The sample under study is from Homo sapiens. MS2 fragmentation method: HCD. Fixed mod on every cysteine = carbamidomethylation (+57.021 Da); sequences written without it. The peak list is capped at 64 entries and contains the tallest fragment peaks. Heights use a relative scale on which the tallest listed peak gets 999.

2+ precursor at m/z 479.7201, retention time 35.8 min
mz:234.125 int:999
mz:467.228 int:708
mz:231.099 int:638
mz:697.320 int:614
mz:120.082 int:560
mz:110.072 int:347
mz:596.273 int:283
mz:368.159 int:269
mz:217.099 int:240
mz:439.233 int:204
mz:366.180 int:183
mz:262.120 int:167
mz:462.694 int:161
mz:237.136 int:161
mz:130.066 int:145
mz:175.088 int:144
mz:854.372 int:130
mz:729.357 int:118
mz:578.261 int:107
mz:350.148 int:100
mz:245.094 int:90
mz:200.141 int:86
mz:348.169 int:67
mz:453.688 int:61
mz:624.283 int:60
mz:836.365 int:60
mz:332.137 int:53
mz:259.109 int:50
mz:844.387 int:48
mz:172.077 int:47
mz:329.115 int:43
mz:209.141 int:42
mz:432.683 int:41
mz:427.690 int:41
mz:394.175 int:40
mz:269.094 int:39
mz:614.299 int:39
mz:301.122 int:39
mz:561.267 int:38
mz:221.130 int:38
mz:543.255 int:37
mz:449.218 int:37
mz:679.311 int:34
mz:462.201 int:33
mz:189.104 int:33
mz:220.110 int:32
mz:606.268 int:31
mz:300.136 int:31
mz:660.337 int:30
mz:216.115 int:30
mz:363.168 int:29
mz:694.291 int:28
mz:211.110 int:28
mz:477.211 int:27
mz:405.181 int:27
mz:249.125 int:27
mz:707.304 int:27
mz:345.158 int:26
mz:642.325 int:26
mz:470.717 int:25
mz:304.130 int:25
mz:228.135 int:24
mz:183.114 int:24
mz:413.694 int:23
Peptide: NFTEVHPD (99%)
PTMs: none
Calculated monoisotopic mass: 957.4192 Da
Mass error: +6.7 ppm
Intensity explained: 70%
Species: Homo sapiens
Order taken from the database: P7-D8
Ions assigned:
y2 +PD	231.099
y3 +H	368.159
y4 +V	467.228
y5 +E	596.273
y6 +T	697.320
y7 +F	844.387
b2 +NF	262.120
b3 +T	363.168
y3-H2O	350.148
y4-H2O	449.218
y5-H2O	578.261
y6-H2O	679.311
y7-H2O^2+	413.694
b2-NH3	245.094
b3-H2O	345.158
a2	234.125
precursor-H2O^2+	470.717
int. VH-CO	209.141
int. FT-CO	221.130
int. VH	237.136
int. FT	249.125
int. EVH-H2O	348.169
int. EVH	366.180
H immonium	110.072
F immonium	120.082